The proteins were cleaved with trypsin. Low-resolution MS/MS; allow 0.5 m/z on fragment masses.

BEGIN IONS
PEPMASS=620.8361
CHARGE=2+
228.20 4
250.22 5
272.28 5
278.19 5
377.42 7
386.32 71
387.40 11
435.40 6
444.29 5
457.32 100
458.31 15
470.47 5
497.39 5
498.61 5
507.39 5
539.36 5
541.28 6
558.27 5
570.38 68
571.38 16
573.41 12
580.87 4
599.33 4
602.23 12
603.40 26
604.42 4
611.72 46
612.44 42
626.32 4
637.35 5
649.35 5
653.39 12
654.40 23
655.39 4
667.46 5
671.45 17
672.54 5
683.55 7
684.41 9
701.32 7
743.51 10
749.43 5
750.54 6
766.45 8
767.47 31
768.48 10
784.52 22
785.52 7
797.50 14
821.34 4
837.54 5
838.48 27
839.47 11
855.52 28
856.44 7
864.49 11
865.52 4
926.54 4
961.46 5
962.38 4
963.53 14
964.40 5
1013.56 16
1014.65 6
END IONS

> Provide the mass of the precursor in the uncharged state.
1239.658 Da, calculated as (m/z − 1.00728) × 2.

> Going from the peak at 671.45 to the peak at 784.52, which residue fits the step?
The residue mass of leucine or isoleucine (L/I) is 113.08, which matches the gap of 113.07.

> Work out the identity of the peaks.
{"b2": 228.20, "y2-NH3": 272.28, "y3": 386.32, "y3 isotope": 387.40, "b4": 444.29, "y4": 457.32, "y4 isotope": 458.31, "y9^2": 507.39, "b5-NH3": 541.28, "b5": 558.27, "y5": 570.38, "y5 isotope": 571.38, "prec-H2O^2": 611.72, "b6-H2O": 653.39, "b6-NH3": 654.40, "b6-NH3 isotope": 655.39, "b6": 671.45, "b6 isotope": 672.54, "y6": 683.55, "b7-H2O": 766.45, "b7-NH3": 767.47, "b7-NH3 isotope": 768.48, "b7": 784.52, "b7 isotope": 785.52, "y7": 797.50, "b8-H2O": 837.54, "b8-NH3": 838.48, "b8-NH3 isotope": 839.47, "b8": 855.52, "b8 isotope": 856.44, "y8": 926.54, "y9": 1013.56, "y9 isotope": 1014.65}

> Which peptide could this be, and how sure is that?
LNSENIIAPNR (confidence 99%)